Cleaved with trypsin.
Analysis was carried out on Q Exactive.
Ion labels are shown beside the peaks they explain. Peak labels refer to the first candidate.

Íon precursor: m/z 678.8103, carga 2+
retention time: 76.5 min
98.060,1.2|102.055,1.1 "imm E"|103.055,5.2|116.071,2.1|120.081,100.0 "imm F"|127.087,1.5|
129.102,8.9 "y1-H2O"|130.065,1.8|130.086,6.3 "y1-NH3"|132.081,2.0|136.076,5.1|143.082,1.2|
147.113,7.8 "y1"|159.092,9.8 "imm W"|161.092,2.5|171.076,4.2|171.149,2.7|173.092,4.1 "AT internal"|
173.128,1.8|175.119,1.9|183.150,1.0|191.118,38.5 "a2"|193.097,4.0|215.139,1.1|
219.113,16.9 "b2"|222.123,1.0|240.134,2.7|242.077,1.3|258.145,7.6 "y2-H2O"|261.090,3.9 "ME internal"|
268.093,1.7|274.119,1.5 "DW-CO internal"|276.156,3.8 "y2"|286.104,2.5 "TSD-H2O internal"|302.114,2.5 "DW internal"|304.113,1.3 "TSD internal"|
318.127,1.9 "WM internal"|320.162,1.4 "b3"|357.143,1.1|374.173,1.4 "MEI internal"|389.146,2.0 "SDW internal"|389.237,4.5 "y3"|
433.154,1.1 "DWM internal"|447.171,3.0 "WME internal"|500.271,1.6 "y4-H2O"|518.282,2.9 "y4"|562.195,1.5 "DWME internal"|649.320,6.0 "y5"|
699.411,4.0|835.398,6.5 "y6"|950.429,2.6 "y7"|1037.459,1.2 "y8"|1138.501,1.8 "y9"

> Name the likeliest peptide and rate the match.
1) FATSDWMEIEK	confident, 99%

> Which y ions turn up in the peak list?
y1, y2, y3, y4, y5, y6, y7, y8 and y9.